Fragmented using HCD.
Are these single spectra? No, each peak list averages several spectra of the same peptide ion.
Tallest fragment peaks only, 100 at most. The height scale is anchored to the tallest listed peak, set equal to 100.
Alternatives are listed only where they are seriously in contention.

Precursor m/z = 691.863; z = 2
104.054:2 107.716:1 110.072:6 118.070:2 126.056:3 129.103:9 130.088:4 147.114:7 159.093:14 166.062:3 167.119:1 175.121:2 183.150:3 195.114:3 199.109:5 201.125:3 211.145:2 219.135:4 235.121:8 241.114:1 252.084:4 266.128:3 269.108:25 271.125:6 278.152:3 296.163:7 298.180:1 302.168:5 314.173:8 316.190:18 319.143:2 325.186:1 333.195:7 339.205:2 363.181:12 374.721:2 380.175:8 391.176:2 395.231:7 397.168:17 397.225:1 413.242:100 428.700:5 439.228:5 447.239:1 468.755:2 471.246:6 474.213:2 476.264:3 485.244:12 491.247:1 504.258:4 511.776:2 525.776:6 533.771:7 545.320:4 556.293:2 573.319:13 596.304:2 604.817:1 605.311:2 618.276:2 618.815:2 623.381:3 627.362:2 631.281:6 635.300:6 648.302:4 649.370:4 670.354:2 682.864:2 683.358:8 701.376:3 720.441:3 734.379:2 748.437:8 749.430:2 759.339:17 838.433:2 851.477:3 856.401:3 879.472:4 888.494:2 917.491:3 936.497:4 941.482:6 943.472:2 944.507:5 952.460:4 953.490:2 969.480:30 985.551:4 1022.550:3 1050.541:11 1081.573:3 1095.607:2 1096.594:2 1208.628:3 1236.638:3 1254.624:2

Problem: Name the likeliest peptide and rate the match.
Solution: (+14.02)-MRHPLVMGNWK
Estimated confidence: 99%

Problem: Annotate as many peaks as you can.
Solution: immonium M (104.054); immonium H (110.072); a1 (118.070); y1-H2O (129.103); y1-NH3 (130.088); y1 (147.114); immonium W (159.093); b2 (302.168); b5++ (325.186); y2 (333.195); b6++ (374.721); b3 (439.228); y3 (447.239); b8++ (468.755); y4 (504.258); b9++ (525.776); y5-NH3 (618.276); b10++ (618.815); y5 (635.300); b5 (649.370); precursor-H2O++ (682.864); precursor-NH3++ (683.358); a6 (720.441); y6 (734.379); b6 (748.437); b6 M+1 (749.430); a7 (851.477); b7 (879.472); b8 (936.497); y8 (944.507); a9 (1022.550); b9 (1050.541); y9 (1081.573); a10 (1208.628); b10 (1236.638)

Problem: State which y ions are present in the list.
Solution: y1, y2, y3, y4, y5, y6, y8 and y9.

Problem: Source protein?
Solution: Triosephosphate isomerase (tpiA, P0A858), residues 1 to 11.